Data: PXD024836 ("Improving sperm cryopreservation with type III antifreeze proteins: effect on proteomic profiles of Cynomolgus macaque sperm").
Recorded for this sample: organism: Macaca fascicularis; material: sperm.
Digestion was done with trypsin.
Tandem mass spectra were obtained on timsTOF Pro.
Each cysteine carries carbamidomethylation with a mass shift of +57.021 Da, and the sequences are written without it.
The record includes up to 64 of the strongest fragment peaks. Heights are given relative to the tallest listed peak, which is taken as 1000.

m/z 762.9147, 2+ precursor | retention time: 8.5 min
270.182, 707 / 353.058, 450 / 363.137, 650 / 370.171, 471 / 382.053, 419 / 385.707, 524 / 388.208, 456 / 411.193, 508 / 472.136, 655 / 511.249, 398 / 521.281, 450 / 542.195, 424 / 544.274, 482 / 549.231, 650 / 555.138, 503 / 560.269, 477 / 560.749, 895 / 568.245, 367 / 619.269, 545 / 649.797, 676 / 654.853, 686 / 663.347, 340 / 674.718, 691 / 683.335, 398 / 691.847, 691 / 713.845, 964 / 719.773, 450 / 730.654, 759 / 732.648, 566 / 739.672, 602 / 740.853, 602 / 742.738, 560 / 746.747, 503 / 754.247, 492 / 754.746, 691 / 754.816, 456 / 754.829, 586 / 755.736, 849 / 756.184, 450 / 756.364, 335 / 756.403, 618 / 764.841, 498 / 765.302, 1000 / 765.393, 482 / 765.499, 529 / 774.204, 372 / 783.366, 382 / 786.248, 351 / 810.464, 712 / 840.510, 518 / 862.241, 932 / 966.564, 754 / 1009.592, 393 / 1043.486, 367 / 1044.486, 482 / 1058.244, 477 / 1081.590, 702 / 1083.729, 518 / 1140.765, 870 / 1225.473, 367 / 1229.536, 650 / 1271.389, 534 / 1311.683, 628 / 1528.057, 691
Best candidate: KREPITLQDPEAK (about even)
Precursor neutral mass: 1523.815 Da
Fragment assignments: b(8) 966.564, b(9) 1081.590